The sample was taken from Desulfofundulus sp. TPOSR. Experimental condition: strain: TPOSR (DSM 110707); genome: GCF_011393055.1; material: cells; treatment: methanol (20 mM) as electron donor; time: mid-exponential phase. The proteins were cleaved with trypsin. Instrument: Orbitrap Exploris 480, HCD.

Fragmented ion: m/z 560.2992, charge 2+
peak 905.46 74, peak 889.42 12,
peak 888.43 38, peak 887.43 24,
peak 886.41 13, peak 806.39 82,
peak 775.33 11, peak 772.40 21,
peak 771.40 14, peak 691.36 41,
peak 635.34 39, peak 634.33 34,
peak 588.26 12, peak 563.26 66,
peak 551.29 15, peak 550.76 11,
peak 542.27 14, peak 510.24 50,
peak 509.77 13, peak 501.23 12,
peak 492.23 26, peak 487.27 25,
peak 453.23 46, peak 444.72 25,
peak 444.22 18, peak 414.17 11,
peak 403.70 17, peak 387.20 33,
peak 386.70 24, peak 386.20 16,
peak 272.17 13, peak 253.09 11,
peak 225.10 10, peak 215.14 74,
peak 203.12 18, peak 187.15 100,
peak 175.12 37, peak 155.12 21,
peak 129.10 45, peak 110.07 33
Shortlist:
#1 TLVDKAAMDR [99%]
Modified residues: none | Molecular formula: C46H82N14O16S | Intensity explained: 55% | Measured neutral mass: 1118.584 Da
Ions assigned:
175.12 y1
492.23 y4
563.26 y5
691.36 y6
806.39 y7
403.70 y7^2+
905.46 y8
453.23 y8^2+
215.14 b2
888.43 y8-NH3
444.72 y8-NH3^2+
187.15 a2
551.29 precursor-H2O^2+
386.20 int(DKAA)